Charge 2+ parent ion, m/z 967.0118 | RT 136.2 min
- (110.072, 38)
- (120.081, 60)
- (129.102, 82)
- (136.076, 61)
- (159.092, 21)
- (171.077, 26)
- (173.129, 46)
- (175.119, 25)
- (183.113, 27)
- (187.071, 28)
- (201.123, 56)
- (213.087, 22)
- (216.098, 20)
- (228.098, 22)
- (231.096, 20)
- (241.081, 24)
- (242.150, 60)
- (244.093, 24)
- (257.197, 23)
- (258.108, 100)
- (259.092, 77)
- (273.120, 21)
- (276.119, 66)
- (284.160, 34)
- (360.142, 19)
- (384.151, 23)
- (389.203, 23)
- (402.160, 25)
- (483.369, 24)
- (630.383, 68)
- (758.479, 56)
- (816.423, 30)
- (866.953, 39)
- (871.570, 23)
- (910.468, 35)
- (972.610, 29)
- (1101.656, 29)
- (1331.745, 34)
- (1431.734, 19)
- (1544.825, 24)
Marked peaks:
- y2, 276.119
- y3, 389.203
- y5, 630.383
- y6, 758.479
- y7, 871.570
- y8, 972.610
- y9, 1101.656
- y11, 1331.745
- y15++, 816.423
- y16++, 866.953
- y17++, 910.468
- b2, 201.123
- b14, 1431.734
- b15, 1544.825
- y2-H2O, 258.108
- y2-NH3, 259.092
- b2-H2O, 183.113
- b3-H2O, 284.160
- a2, 173.129
- internal GE, 187.071
- internal ET-H2O, 213.087
- internal TGG, 216.098
- internal ET, 231.096
- internal LQ, 242.150
- internal GGE, 244.093
- internal KK, 257.197
- internal TGGG, 273.120
- internal ETE, 360.142
- internal LKKL, 483.369
Best hit: ISTGGGETEETLKKLLQE 99%
Formula: C82H141N21O32
Share of listed intensity explained: 73%
Residues the ladder does not order: G4-E7, T8-E9, Q17-E18

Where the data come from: The analysed material came from Homo sapiens. Sample details: material: breast tumour tissue (FFPE) spiked with super-SILAC mix. Fragmentation type: HCD.